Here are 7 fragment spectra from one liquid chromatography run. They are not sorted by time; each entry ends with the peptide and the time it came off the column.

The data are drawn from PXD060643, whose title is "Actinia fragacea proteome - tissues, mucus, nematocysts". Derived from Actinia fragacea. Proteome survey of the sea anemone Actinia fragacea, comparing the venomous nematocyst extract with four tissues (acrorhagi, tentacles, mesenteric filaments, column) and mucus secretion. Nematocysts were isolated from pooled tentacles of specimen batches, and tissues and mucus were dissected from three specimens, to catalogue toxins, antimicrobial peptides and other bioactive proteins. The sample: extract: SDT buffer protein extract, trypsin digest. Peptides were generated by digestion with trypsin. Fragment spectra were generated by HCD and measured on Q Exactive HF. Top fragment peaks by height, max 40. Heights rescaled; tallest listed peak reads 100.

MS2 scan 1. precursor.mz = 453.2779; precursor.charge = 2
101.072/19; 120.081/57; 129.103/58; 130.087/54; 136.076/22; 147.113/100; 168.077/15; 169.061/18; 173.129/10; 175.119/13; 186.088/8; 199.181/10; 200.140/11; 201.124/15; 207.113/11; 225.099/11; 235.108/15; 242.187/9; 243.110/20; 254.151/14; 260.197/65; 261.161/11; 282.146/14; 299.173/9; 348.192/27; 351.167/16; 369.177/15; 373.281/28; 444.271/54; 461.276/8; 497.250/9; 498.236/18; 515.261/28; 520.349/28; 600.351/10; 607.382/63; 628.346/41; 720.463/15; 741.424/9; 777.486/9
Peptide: QGLSFLLK
Confidence in the match: 99%
Runners-up: none close
Interpreted peaks:
101.072: a1
120.081: immonium F
129.103: y1-H2O
130.087: y1-NH3
147.113: y1
168.077: b2-H2O
169.061: b2-NH3
173.129: internal LS-CO
186.088: b2
201.124: internal LS
207.113: internal SF-CO
235.108: internal SF
242.187: y2-H2O
260.197: y2
261.161: internal FL
282.146: b3-NH3
299.173: b3
348.192: internal LSF
369.177: b4-NH3
373.281: y3
444.271: prec-H2O++
461.276: internal LSFL
515.261: b5-H2O
520.349: y4
607.382: y5
628.346: b6-H2O
720.463: y6
741.424: b7-H2O
777.486: y7
Retention time: 53.2 min

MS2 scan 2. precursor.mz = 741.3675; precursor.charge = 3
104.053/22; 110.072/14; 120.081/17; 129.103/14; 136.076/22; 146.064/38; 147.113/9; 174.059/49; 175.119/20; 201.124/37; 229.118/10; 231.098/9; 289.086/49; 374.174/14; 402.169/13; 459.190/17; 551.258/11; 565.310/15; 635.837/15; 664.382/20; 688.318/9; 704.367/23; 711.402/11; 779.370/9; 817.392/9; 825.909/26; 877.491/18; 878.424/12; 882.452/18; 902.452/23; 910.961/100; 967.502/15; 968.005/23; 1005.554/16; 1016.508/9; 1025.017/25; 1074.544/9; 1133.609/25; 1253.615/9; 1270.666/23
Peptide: [Acetyl]-MDIGLNEHHQQNVVNYLR
Confidence in the match: 99%
Runners-up: none close
Interpreted peaks:
104.053: immonium M
110.072: immonium H
136.076: immonium Y
146.064: a1
174.059: b1
175.119: y1
201.124: internal DI-CO
229.118: internal DI
289.086: b2
374.174: a3
402.169: b3
459.190: b4
565.310: y4
635.837: y10++
664.382: y5
704.367: y11++
817.392: y13-NH3++
825.909: y13++
877.491: y7
882.452: y14++
902.452: y15-NH3++
910.961: y15++
967.502: y16++
968.005: y16++ M+1
1005.554: y8
1016.508: y17-NH3++
1025.017: y17++
1133.609: y9
1270.666: y10
Retention time: 54.7 min

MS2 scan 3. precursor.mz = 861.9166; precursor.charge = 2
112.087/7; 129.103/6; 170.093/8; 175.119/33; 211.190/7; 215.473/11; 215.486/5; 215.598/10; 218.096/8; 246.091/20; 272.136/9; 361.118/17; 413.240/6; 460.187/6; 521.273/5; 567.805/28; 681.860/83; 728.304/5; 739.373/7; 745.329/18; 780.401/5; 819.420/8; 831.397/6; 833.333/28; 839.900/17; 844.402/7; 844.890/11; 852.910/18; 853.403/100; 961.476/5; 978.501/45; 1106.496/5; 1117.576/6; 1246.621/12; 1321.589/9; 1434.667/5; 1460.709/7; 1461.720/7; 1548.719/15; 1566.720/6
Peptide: NMDVERPTYTNLNR
Confidence in the match: 99%
Runners-up: none close
Interpreted peaks:
112.087: immonium R-NH3
175.119: y1
218.096: a2
246.091: b2
272.136: y2-NH3
361.118: b3
460.187: b4
567.805: y9++
681.860: y11++
728.304: b6-NH3
739.373: y12++
745.329: b6
780.401: y6
852.910: prec-H2O++
853.403: prec-NH3++
961.476: y8-NH3
978.501: y8
1106.496: b9
1117.576: y9-NH3
1246.621: y10-NH3
1321.589: b11
1434.667: b12
1460.709: y12-NH3
1461.720: y12-NH3 M+1
1548.719: b13
Retention time: 29.8 min

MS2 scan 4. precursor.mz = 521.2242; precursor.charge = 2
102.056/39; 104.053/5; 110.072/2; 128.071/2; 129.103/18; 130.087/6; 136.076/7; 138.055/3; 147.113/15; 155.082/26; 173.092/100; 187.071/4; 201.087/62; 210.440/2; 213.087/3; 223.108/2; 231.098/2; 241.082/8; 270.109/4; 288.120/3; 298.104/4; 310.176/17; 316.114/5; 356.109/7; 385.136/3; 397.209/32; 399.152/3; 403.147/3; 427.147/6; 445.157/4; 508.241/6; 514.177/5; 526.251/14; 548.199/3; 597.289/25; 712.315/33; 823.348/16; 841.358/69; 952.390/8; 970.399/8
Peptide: AEEDAESYK
Confidence in the match: 99%
Runners-up: none close
Interpreted peaks:
102.056: immonium E
129.103: y1-H2O
130.087: y1-NH3
136.076: immonium Y
147.113: y1
173.092: a2
187.071: internal DA
201.087: b2
270.109: internal AES-H2O
288.120: internal AES
298.104: internal EDA-H2O
310.176: y2
316.114: internal EDA
397.209: y3
403.147: internal DAES
427.147: b4-H2O
445.157: b4
508.241: y4-H2O
526.251: y4
597.289: y5
712.315: y6
823.348: y7-H2O
841.358: y7
952.390: y8-H2O
970.399: y8
Retention time: 10.8 min

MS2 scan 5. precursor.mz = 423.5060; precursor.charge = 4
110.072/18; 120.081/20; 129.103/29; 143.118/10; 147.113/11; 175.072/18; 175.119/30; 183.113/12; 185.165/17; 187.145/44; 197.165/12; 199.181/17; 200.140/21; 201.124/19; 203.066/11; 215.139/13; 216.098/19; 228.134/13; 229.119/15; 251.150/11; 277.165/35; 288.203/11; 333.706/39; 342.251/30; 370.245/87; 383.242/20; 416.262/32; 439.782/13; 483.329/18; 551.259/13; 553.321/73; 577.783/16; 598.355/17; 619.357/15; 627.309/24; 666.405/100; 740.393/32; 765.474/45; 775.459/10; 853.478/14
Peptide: KAGIIDTNLVLHQLR
Confidence in the match: 99%
Runners-up: none close
Interpreted peaks:
110.072: immonium H
175.119: y1
183.113: b2-NH3
200.140: b2
201.124: internal ID-CO
216.098: internal TN
228.134: internal NL
229.119: internal ID
251.150: internal LH
277.165: y4++
288.203: y2
333.706: y5++
342.251: a4
370.245: b4
383.242: y6++
416.262: y3
439.782: y7++
483.329: b5
553.321: y4
598.355: b6
666.405: y5
765.474: y6
Retention time: 46.2 min

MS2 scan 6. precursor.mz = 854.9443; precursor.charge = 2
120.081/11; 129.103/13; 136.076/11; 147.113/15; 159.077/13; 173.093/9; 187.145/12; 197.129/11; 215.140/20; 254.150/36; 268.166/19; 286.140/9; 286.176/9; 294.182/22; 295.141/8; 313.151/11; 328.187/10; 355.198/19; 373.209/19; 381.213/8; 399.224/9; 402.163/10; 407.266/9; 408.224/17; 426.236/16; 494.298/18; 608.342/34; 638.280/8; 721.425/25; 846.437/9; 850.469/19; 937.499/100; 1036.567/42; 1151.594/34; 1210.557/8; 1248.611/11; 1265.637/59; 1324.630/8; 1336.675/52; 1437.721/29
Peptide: GTLTANDVSEINSLFK
Confidence in the match: 99%
Runners-up: none close
Interpreted peaks:
120.081: immonium F
129.103: y1-H2O
147.113: y1
159.077: b2
173.093: internal TA
187.145: internal TL-CO
197.129: internal TL-H2O
215.140: internal TL
254.150: b3-H2O
268.166: internal LTA-H2O
286.176: internal LTA
294.182: y2
355.198: b4-H2O
373.209: b4
402.163: internal TAND
407.266: y3
426.236: b5-H2O
494.298: y4
608.342: y5
721.425: y6
846.437: prec-NH3++
850.469: y7
937.499: y8
1036.567: y9
1151.594: y10
1248.611: y11-NH3
1265.637: y11
1336.675: y12
1437.721: y13
Retention time: 67.0 min

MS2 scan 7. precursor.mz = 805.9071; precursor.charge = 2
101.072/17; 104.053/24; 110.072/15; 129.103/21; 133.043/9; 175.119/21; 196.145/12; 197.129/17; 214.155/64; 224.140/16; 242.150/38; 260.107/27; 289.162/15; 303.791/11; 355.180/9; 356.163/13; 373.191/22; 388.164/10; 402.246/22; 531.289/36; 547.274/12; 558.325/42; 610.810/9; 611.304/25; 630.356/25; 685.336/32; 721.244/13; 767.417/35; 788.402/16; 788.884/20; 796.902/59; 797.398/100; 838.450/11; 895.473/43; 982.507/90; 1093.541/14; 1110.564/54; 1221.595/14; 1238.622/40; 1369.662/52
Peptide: QIMQQSGAHVELNR
Confidence in the match: 99%
Runners-up: none close
Interpreted peaks:
101.072: a1
104.053: immonium M
110.072: immonium H
175.119: y1
214.155: a2
224.140: b2-H2O
242.150: b2
260.107: internal MQ
289.162: y2
355.180: b3-H2O
356.163: b3-NH3
373.191: b3
388.164: internal MQQ
402.246: y3
531.289: y4
547.274: y10-NH3++
610.810: y11-H2O++
630.356: y5
685.336: y12++
767.417: y6
796.902: prec-H2O++
797.398: prec-NH3++
838.450: y7
895.473: y8
982.507: y9
1093.541: y10-NH3
1110.564: y10
1221.595: y11-NH3
1238.622: y11
1369.662: y12
Retention time: 23.1 min